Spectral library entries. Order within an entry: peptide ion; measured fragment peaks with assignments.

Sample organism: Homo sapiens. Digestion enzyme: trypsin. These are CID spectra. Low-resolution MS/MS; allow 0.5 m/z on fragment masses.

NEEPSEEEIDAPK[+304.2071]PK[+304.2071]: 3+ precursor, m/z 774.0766
244.05/6 <b2>
321.24/10
335.26/7
373.11/17 <b3>
412.25/22
495.41/9
502.27/13
503.13/8
530.35/7 <y2-H2O>
539.37/100
539.79/14
540.11/28
548.37/35 <y2>
549.30/9 <y2 isotope>
572.20/7
574.88/32 <y5++>
575.39/20
584.40/20
632.39/17 <y6++>
632.96/13
644.18/9
645.58/10
650.01/25
650.47/48 <y12+++>
656.39/8
661.31/7
686.34/6 <b6>
688.94/11 <y7++>
692.89/9
693.32/21 <y13+++>
700.94/13
713.41/10
714.46/28
720.49/7
730.41/14
731.55/22
734.45/12
738.10/10
738.59/15
741.31/11
742.62/7
746.39/9
753.07/7
753.52/15 <y8++>
756.09/11
756.49/96
757.34/16
765.36/19
765.85/29
800.38/7
817.98/11
818.48/13 <y9++>
819.05/9
886.95/20 <b13++>
887.48/16
974.53/73 <y12++>
975.05/68
975.56/32
1039.57/12
1046.55/16
1172.61/8 <b10>
1243.57/23 <b11>
1244.56/15 <b11 isotope>
1245.52/7
Estimated probability: 99%